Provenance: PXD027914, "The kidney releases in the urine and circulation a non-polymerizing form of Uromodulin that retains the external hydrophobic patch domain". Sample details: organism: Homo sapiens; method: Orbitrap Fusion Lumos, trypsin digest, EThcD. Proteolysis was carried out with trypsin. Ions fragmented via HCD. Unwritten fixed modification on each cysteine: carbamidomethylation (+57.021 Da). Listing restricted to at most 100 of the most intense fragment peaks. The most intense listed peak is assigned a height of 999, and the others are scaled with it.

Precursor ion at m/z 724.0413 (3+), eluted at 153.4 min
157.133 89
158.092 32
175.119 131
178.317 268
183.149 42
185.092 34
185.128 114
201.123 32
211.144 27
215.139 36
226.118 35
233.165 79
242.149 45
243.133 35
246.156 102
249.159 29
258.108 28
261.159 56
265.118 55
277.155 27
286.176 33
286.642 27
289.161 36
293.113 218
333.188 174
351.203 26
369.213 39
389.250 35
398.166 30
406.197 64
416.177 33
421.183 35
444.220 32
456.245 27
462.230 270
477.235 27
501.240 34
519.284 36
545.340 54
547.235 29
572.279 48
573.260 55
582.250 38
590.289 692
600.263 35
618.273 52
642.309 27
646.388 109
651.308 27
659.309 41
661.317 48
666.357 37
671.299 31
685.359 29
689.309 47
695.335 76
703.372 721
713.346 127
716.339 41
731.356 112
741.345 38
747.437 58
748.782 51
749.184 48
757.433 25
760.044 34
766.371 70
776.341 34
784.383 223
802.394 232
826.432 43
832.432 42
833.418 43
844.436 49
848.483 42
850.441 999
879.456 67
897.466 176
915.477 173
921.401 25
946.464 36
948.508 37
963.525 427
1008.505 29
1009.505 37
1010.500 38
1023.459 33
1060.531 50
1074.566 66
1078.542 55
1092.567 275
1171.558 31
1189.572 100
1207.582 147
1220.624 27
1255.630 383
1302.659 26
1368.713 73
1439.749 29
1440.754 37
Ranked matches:
1. LATTSADAAIYELFLQESAR (confidence 99%)
Modified residues: none
Molecular formula: C96H152N24O33
Calculated mass: 2169.0954 Da
Mass error: +3.1 ppm
Explained intensity: 77%
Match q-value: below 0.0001
Stretches of unproven order: L1-A2, T4-A8
Ion assignments: y1 = 175.119, y2 = 246.156, y3 = 333.188, y4 = 462.230, y5 = 590.289, y6 = 703.372, y7 = 850.441, y8 = 963.525, y9 = 1092.567, y10 = 1255.630, y11 = 1368.713, y12 = 1439.749, b2 = 185.128, b3 = 286.176, b8 = 731.356, b9 = 802.394, b10 = 915.477, b11 = 1078.542, b12 = 1207.582, y1-NH3 = 158.092, y4-H2O = 444.220, y5-H2O = 572.279, y5-NH3 = 573.260, y5-H2O++ = 286.642, y6-H2O = 685.359, y7-H2O = 832.432, y7-NH3 = 833.418, y9-H2O = 1074.566, b4-H2O = 369.213, b5-H2O = 456.245, b7-H2O = 642.309, b8-H2O = 713.346, b9-H2O = 784.383, b10-H2O = 897.466, b11-H2O = 1060.531, b12-H2O = 1189.572, b13-H2O = 1302.659, a2 = 157.133, int EL-CO = 215.139, int LF-CO = 233.165, int LQ = 242.149, int EL = 243.133, int IY-CO = 249.159, int QE = 258.108, int LF = 261.159, int YE-CO = 265.118, int IY = 277.155, int YE = 293.113, int IYE = 406.197, int QESA = 416.177, int AIYE = 477.235, int IYEL = 519.284, y12 M+1 = 1440.754